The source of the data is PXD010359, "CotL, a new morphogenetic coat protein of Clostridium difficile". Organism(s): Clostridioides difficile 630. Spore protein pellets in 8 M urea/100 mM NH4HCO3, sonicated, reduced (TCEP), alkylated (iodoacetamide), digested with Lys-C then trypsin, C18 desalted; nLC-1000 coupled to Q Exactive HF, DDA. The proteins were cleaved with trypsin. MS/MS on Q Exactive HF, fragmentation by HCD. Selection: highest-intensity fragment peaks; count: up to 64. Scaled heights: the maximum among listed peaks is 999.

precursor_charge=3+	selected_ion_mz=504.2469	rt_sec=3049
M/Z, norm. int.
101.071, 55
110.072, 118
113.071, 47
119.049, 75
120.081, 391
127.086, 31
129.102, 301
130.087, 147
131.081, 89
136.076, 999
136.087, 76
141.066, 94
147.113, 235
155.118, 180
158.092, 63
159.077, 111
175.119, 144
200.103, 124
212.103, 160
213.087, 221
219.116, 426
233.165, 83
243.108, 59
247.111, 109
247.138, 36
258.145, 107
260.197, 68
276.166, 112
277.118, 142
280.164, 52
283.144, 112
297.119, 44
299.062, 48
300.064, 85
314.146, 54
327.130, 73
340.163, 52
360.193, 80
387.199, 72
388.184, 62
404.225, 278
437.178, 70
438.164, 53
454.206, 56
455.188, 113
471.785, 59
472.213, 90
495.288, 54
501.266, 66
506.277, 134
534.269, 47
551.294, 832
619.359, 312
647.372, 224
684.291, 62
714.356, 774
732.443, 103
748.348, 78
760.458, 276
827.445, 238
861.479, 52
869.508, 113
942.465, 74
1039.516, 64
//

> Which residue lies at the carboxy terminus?
R = arginine.

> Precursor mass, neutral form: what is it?
1509.719 Da, the result of (m/z minus 1.00728) times 3.

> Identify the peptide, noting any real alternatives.
GTAQNPDIYFQTR (0.99)

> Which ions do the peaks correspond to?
{"101.07": "imm(Q)", "120.08": "imm(F)", "131.08": "a2+", "136.08": "imm(Y)", "141.07": "b2-H2O+", "158.09": "y1-NH3+", "159.08": "b2+", "175.12": "y1+", "200.10": "int. AQ", "212.10": "b3-H2O+", "213.09": "int. PD", "243.11": "int. QN", "276.17": "y2+", "314.15": "int. AQN", "327.13": "int. NPD", "340.16": "b4-H2O+", "387.20": "y3-NH3+", "404.23": "y3+", "454.21": "b5-H2O+", "455.19": "b5-NH3+", "472.21": "b5+", "534.27": "y4-NH3+", "551.29": "y4+", "684.29": "b7+", "714.36": "y5+", "827.45": "y6+", "942.47": "y7+", "1039.52": "y8+"}

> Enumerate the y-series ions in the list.
y1, y2, y3, y4, y5, y6, y7 and y8.

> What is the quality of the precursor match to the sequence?
Error -1.5 ppm vs. calculated m/z 504.2477.

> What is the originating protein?
Pyruvate:ferredoxin oxidoreductase (pfo, Q183B6), residues 217 to 229.